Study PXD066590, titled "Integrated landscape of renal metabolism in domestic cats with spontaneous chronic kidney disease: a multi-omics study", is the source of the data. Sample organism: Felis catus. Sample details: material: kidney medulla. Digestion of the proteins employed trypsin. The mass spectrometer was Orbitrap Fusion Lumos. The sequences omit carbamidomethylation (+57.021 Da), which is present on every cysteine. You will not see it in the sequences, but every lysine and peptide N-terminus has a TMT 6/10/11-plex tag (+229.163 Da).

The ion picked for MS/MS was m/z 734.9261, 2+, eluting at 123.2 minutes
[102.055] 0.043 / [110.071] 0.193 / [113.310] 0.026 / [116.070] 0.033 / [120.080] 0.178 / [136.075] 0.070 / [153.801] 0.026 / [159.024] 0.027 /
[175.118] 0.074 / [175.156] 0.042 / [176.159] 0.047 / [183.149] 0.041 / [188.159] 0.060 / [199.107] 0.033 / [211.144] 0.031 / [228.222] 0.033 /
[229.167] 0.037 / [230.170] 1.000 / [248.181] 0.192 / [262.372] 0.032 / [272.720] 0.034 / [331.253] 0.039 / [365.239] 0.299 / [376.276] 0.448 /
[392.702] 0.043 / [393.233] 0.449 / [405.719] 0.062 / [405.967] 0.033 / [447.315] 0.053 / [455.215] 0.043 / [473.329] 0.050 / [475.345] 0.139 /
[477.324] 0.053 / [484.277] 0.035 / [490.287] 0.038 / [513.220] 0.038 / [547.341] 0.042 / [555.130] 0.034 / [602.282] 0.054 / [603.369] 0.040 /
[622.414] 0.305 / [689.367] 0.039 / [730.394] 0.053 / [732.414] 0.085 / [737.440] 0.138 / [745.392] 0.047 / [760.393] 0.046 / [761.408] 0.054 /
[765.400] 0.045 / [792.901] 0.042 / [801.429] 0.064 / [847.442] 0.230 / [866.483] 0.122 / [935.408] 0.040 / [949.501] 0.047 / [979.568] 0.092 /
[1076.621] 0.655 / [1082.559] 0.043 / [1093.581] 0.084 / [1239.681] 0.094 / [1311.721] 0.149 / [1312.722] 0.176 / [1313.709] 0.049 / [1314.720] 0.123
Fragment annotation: intact tag (230.170) | y7 (1076.621) | b1 (393.233) | y1 (376.276) | y3 (622.414) | a1 (365.239) | b5 (847.442) | immonium F (120.080) | y2 (475.345) | y4 (737.440) | y5 (866.483) | y6 (979.568) | b4 (732.414) | b7 (1093.581) | immonium Y (136.075) | PLEDF internal (602.282) | immonium E (102.055) | PLED internal (455.215) | PL-CO internal (183.149) | b3 (603.369) | b2 (490.287) | PL internal (211.144)
Ranked matches:
  YPLEDFVK (0.99)
PTMs: only the fixed ones
Molecular formula: C65[13C]8H111N11[15N]2O18
Calculated monoisotopic mass: 1467.8379 Da
Precursor error: -0.2 ppm
Intensity explained: 65%
Cleavages seen: 7 of 7
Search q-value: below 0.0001
From protein: 4-aminobutyrate aminotransferase, mitochondrial (ABAT, A0ABI7WPM3)
Species: Felis catus
Stretches of unproven order: none